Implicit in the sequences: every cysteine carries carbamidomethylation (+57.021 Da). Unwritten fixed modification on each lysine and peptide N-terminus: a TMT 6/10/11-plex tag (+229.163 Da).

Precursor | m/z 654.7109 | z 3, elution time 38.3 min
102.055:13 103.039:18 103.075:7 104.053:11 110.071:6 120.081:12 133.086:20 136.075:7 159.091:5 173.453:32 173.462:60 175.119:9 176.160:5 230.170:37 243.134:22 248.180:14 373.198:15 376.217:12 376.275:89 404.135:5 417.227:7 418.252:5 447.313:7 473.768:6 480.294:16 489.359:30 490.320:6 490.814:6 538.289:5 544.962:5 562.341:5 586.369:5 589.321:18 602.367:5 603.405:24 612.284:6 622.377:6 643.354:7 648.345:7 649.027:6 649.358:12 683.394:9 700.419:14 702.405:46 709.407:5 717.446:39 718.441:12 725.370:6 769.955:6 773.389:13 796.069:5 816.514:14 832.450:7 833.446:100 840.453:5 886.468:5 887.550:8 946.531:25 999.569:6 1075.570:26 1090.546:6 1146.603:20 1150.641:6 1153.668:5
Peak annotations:
  376.28 y1 +K
  489.36 y2 +I
  603.41 y3 +N
  717.45 y4 +N
  816.51 y5 +V
  887.55 y6 +A
  589.32 b3 +MLD
  702.41 b4 +L
  833.45 b5 +M
  946.53 b6 +L
  1075.57 b7 +E
  1146.60 b8 +A
  700.42 y4-NH3
  999.57 y7-NH3
  243.13 internal-LE
  102.06 imm E
  104.05 imm M
  230.17 tag ion
Peptide candidates:
* MLDLMLEAVNNIK	99%
Formula: C81[13C]8H154N18[15N]2O24S2; Matched intensity: 55%; Protein: Polypeptide N-acetylgalactosaminyltransferase 3 (GALNT3, Q14435); Residues: 62-74

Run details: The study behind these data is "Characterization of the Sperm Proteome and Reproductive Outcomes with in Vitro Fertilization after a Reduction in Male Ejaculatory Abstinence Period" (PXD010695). The material is from Homo sapiens. Sample conditions: material: sperm from semen; clinical group: normal. Digestion protease: trypsin. Spectra from Orbitrap Fusion, fragmentation method HCD.